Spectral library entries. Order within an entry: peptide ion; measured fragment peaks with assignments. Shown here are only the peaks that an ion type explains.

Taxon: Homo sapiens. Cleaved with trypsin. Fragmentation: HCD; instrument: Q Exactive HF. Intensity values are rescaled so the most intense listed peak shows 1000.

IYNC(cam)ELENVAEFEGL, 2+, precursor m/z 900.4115
102.055: 179 "E immonium";
120.081: 1000 "F immonium";
132.102: 260 "y1";
136.076: 95 "Y immonium";
169.061: 55 "int. EG-H2O";
171.113: 32 "y2-H2O";
187.071: 53 "int. EG";
189.124: 181 "y2";
201.087: 222 "int. AE";
214.119: 62 "int. NV";
243.134: 23 "int. EL";
244.092: 54 "int. EN";
249.123: 347 "int. EF-CO";
249.160: 70 "a2";
259.107: 109 "int. EF-H2O";
275.081: 58 "int. NC(cam)";
277.118: 479 "int. EF";
277.154: 98 "b2";
285.157: 27 "int. NVA";
290.080: 61 "int. C(cam)E";
300.155: 187 "y3-H2O";
318.166: 85 "y3";
334.140: 158 "int. FEG";
343.160: 20 "int. ENV";
348.156: 81 "int. AEF";
357.177: 21 "int. LEN";
391.198: 52 "b3";
403.164: 74 "int. C(cam)EL";
404.123: 77 "int. NC(cam)E";
438.144: 21 "int. YNC(cam)";
447.224: 63 "y4-H2O";
465.235: 67 "y4";
477.199: 26 "int. AEFE";
517.207: 78 "int. NC(cam)EL";
551.227: 27 "b4";
567.187: 27 "int. YNC(cam)E";
663.247: 26 "b5-NH3";
680.271: 105 "b5";
793.354: 82 "b6";
922.398: 61 "b7";
1019.411: 50 "b8-NH3";
1036.439: 145 "b8";
1117.495: 19 "b9-H2O";
1135.512: 99 "b9";
1335.583: 30 "b11"
Confidence: secure

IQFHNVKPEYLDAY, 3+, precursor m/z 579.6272
110.072: 166 "H immonium";
120.081: 294 "F immonium";
136.076: 1000 "Y immonium";
182.081: 756 "y1";
186.124: 248 "int. NV-CO";
199.108: 99 "int. PE-CO";
201.124: 29 "int. LD-CO";
214.119: 112 "int. NV";
225.124: 39 "b2-NH3";
227.103: 246 "int. PE";
229.118: 30 "int. LD";
235.107: 21 "y2-H2O";
242.150: 152 "b2";
253.118: 93 "y2";
257.140: 35 "int. FH-CO";
285.135: 70 "int. FH";
389.221: 21 "b3";
390.165: 140 "int. PEY";
399.176: 25 "int. FHN";
498.245: 24 "int. FHNV";
628.826: 40 "b10^2+";
640.320: 64 "b5";
739.388: 165 "b6"
Confidence: secure

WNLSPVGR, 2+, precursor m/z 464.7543
159.092: 1000 "W immonium";
169.134: 72 "int. PV-CO";
175.119: 188 "y1";
197.129: 44 "int. PV";
201.123: 82 "int. LS";
214.635: 33 "y4^2+";
228.135: 38 "int. NL";
232.140: 93 "y2";
284.103: 539 "b2-NH3";
301.130: 251 "b2";
410.251: 34 "y4-H2O";
411.235: 105 "y4-NH3";
428.262: 653 "y4";
515.293: 608 "y5";
628.378: 562 "y6";
725.395: 94 "y7-NH3";
742.422: 447 "y7"
Confidence: secure

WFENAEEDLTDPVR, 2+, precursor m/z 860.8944
120.081: 163 "F immonium";
159.092: 378 "W immonium";
169.133: 34 "int. PV-CO";
175.119: 201 "y1";
186.088: 20 "int. NA";
197.129: 25 "int. PV";
226.083: 21 "int. EN-H2O";
244.093: 24 "int. EN";
249.124: 25 "int. FE-CO";
277.119: 22 "int. FE";
297.119: 36 "int. ENA-H2O";
306.160: 406 "a2";
315.130: 39 "int. ENA";
334.154: 191 "b2";
354.214: 41 "y3-NH3";
371.240: 1000 "y3";
391.160: 24 "int. FEN";
463.199: 70 "b3";
486.267: 86 "y4";
560.215: 68 "b4-NH3";
587.316: 99 "y5";
700.400: 208 "y6";
815.428: 185 "y7";
944.471: 226 "y8";
1073.512: 207 "y9";
1144.550: 169 "y10";
1241.558: 31 "y11-NH3";
1258.589: 214 "y11";
1369.623: 27 "y12-H2O";
1370.609: 66 "y12-NH3";
1387.631: 210 "y12";
1534.695: 42 "y13"
Confidence: secure

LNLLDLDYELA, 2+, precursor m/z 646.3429
102.055: 401 "E immonium";
136.076: 884 "Y immonium";
199.181: 61 "int. LL-CO";
200.139: 119 "a2";
201.124: 75 "int. LD-CO";
203.139: 661 "y2";
211.108: 116 "b2-NH3";
215.139: 91 "int. EL-CO";
225.124: 56 "int. EL-H2O";
227.175: 68 "int. LL";
228.134: 1000 "b2";
229.118: 159 "int. LD";
243.134: 66 "int. EL";
251.103: 320 "int. DY-CO";
265.118: 88 "int. YE-CO";
279.097: 237 "int. DY";
293.113: 306 "int. YE";
313.222: 38 "a3";
324.191: 48 "b3-NH3";
341.218: 624 "b3";
342.202: 180 "int. LLD";
344.145: 174 "int. DLD";
392.181: 67 "int. LDY";
406.197: 60 "int. YEL";
408.140: 257 "int. DYE";
426.307: 62 "a4";
437.276: 63 "b4-NH3";
454.302: 83 "b4";
456.245: 181 "int. NLLD";
457.227: 96 "int. LDLD";
507.208: 45 "int. DLDY";
521.224: 96 "int. LDYE";
551.320: 50 "b5-H2O";
552.302: 125 "b5-NH3";
569.330: 189 "b5";
682.414: 63 "b6";
780.415: 38 "b7-NH3";
797.440: 129 "b7"
Confidence: secure

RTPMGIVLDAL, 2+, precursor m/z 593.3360
132.102: 368 "y1";
143.118: 88 "int. GI-CO";
159.077: 117 "int. DA-CO";
171.113: 128 "int. GI";
187.072: 225 "int. DA";
203.139: 283 "y2";
213.161: 110 "int. IV";
229.119: 89 "int. LD";
328.187: 142 "int. VLD";
543.272: 339 "b5";
628.362: 240 "a6";
656.355: 1000 "b6";
727.428: 123 "a7";
755.427: 607 "b7";
983.537: 533 "b9"
Confidence: secure